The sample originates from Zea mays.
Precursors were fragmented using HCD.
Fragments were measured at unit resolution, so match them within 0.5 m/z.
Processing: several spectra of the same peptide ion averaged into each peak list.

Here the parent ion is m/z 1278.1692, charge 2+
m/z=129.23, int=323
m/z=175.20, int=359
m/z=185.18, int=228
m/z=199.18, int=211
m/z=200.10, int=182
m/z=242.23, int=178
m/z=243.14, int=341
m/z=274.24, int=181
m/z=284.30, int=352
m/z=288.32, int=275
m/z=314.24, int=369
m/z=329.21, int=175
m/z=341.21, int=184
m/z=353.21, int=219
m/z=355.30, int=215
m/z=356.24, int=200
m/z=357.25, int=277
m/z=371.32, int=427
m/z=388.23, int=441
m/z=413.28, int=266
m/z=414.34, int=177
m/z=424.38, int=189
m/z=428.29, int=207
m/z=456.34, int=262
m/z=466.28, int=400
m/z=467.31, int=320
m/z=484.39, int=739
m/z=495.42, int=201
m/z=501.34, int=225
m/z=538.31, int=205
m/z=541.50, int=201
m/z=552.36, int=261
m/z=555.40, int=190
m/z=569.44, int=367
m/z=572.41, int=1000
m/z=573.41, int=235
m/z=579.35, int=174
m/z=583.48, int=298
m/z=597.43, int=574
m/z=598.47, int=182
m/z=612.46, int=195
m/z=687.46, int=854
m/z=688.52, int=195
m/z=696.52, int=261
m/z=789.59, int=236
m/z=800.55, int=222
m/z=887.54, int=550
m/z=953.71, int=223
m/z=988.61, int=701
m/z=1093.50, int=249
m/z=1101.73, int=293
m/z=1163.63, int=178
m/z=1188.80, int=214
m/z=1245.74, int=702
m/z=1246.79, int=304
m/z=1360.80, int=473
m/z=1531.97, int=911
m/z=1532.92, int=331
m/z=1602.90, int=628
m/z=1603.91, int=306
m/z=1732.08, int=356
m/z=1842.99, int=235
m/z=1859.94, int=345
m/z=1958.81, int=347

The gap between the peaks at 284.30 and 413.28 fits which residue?
The gap equals 128.98 and corresponds to glutamate (E), which has a residue mass of 129.04.

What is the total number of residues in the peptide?
Length: 25 residues.

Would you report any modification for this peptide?
No modification to report.

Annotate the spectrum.
y5 = 572.41, y15 = 1531.97, y6 = 687.46, b5 = 484.39, y12 = 1245.74, y9 = 988.61, y16 = 1602.90, b6 = 597.43, y8 = 887.54, y13 = 1360.80, y3 = 388.23, b5-18 = 466.28, a6 = 569.44, y1 = 175.20, y17 = 1732.08, b3 = 284.30, y18 = 1859.94, y15 M+1 = 1532.92, y16 M+1 = 1603.91, y12 M+1 = 1246.79, y10 = 1101.73, b4 = 413.28, a5 = 456.34, b7 = 696.52, y18-17 = 1842.99, y5 M+1 = 573.41, y4 = 501.34, b9 = 953.71, y7 = 800.55, y11 = 1188.80, y6 M+1 = 688.52, y5-17 = 555.40, b6 M+1 = 598.47, y2 = 274.24, b6-18 = 579.35

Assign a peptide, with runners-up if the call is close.
GLLEAIVQEAGNDGSITSIDALNVR
Confidence in the match: 99%

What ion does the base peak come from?
m/z 572.41 is due to y5, that is, the last 5 residues (ALNVR), charge 1+.

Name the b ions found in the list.
b3, b4, b5, b6, b7 and b9.

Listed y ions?
y1, y2, y3, y4, y5, y6, y7, y8, y9, y10, y11, y12, y13, y15, y16, y17 and y18.